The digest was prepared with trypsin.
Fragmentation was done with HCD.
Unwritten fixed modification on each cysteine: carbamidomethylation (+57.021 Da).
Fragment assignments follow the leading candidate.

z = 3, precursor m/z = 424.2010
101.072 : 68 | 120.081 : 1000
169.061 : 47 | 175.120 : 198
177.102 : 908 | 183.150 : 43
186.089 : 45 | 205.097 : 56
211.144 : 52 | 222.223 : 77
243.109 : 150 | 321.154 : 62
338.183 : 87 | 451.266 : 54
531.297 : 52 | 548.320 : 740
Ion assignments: 175.120 is y1 | 338.183 is y2 | 451.266 is y3 | 548.320 is y4 | 205.097 is b2 | 321.154 is y2-NH3 | 531.297 is y4-NH3 | 177.102 is a2 | 183.150 is internal-PL-CO | 186.089 is internal-GQ | 211.144 is internal-PL | 243.109 is internal-GGQ | 101.072 is immonium Q | 120.081 is immonium F
Assignment: GFEGGQM[Oxidation]PLYR (secure)
Mods: oxidation on M7
Explained intensity: 97%
Cleavages seen: 5 of 10
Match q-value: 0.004